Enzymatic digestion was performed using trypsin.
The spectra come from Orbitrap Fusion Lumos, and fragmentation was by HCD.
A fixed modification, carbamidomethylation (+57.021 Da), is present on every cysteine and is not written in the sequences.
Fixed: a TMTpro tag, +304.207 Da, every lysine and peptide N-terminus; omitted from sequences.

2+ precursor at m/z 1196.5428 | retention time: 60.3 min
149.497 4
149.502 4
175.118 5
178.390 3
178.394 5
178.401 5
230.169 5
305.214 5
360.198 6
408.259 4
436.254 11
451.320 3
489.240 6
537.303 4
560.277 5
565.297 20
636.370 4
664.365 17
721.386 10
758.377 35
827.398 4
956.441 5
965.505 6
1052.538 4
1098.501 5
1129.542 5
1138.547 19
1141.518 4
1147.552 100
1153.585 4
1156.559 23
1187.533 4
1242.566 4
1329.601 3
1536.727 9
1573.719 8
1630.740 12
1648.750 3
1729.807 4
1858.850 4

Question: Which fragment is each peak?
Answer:
175.12 → y1
360.20 → y3
489.24 → y4
560.28 → y5
758.38 → y7
436.25 → b1
565.30 → b2
664.37 → b3
721.39 → b4
965.51 → b6
1052.54 → b7
1153.59 → b8
827.40 → y8-H3PO4
956.44 → y9-H3PO4
1141.52 → y11-H3PO4
1242.57 → y12-H3PO4
1329.60 → y13-H3PO4
1573.72 → y15-H3PO4
1630.74 → y16-H3PO4
1729.81 → y17-H3PO4
1858.85 → y18-H3PO4
1536.73 → b12-H3PO4
408.26 → a1
537.30 → a2
636.37 → a3
1147.55 → precursor-H3PO4++
1187.53 → precursor-H2O++
305.21 → cleaved tag

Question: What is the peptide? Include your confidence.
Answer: MEVGPFSTGQES(+79.97)PTAENAR
ID confidence: 99%
Next best: n/a

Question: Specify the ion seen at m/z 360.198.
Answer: That's y3 at m/z 360.198, in other words the last 3 residues (NAR), charge 1+.